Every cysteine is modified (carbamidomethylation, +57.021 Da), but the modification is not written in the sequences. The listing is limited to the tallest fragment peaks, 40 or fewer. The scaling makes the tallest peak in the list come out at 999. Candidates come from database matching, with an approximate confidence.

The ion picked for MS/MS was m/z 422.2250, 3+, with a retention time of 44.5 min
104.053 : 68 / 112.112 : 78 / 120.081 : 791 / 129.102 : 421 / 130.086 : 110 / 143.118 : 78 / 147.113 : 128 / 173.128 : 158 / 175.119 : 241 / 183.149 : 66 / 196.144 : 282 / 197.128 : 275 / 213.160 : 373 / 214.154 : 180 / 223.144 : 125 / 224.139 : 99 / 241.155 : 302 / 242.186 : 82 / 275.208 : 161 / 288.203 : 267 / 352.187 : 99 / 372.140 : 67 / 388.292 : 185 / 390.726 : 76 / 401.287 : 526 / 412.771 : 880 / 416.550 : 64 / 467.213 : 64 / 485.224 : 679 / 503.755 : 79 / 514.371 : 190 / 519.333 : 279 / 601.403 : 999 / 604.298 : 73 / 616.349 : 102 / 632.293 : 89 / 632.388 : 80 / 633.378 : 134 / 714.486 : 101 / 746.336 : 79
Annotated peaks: 147.113 (y1); 275.208 (y2); 388.292 (y3); 519.333 (y4); 633.378 (y5); 390.726 (y6²⁺); 241.155 (b2); 485.224 (b4); 632.293 (b5); 746.336 (b6); 129.102 (y1-H2O); 130.086 (y1-NH3); 616.349 (y5-NH3); 503.755 (y8-H2O²⁺); 223.144 (b2-H2O); 352.187 (b3-H2O); 467.213 (b4-H2O); 112.112 (a1); 213.160 (a2); 604.298 (a5); 416.550 (p-NH3³⁺); 242.186 (internal-LK); 104.053 (immonium M); 120.081 (immonium F)
Call: [Delta:H(2)C(2)]-ITEDFNMLKK
Estimated probability: 0.90
Calculated mass: 1263.6533 Da
Error: -0.1 ppm
Matched intensity: 51%
Protein: Mitotic chromosome and X-chromosome-associated protein mix-1 (mix-1, Q09591)
Residues: 1023-1032
Order not shown by the fragments: I1-T2, E3-D4

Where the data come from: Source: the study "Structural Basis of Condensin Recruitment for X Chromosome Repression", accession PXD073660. The analysed material came from Caenorhabditis elegans. Sample conditions: treatment: BS3 cross-linking; dose: 0.5 mM BS3; extract: in-gel trypsin digest of cross-linked bands. enzyme=trypsin. Acquisition instrument: Orbitrap Ascend.